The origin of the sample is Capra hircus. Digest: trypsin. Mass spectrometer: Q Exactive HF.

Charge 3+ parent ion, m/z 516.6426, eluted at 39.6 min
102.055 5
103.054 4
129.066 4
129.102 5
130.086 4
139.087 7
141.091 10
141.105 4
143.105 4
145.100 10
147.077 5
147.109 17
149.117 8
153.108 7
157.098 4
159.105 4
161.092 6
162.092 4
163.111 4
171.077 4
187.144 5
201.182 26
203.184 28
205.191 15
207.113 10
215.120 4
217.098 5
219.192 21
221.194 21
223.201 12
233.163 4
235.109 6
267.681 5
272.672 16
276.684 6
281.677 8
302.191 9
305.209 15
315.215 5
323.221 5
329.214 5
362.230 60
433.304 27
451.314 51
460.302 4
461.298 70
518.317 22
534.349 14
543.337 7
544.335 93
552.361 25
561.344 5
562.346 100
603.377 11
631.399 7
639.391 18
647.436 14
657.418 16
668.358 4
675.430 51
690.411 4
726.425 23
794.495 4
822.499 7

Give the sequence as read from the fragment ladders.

The precursor m/z of 516.6426 at charge 3+ translates to a neutral mass of 1546.906 Da.

From a start of water plus a proton (19.018), the y ions read from the C-terminal end:
y1 451.314: +432.296 = K(+304.21)
y2 552.361: +101.047 = T
y3 639.391: +87.030 = S
y4 726.425: +87.034 = S
Subtracting the last y ion from MH+: 821.49 = residues left unassigned

The b series is read from the N-terminus and starts from a proton (1.007):
b1 362.230: +361.223 = G with the terminal +304.21
b2 461.298: +99.068 = V
b3 562.346: +101.048 = T
b4 675.430: +113.084 = L/I
b5 822.499: +147.069 = F

The match is (+304.21)-GVTLFSSTK(+304.21) (calculated mass 1546.918 Da). The mass differences alone cannot distinguish L from I.

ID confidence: 99%
Ions assigned:
| m/z | ion |
|---|---|
| 267.68 | y(2)-H2O++ |
| 276.68 | y(2)++ |
| 305.21 | tag ion |
| 362.23 | b(1)+ |
| 433.30 | a(2)+ |
| 451.31 | y(1)+ |
| 461.30 | b(2)+ |
| 534.35 | a(3)+ |
| 544.34 | b(3)-H2O+ |
| 552.36 | y(2)+ |
| 562.35 | b(3)+ |
| 639.39 | y(3)+ |
| 647.44 | a(4)+ |
| 657.42 | b(4)-H2O+ |
| 675.43 | b(4)+ |
| 726.43 | y(4)+ |
| 822.50 | b(5)+ |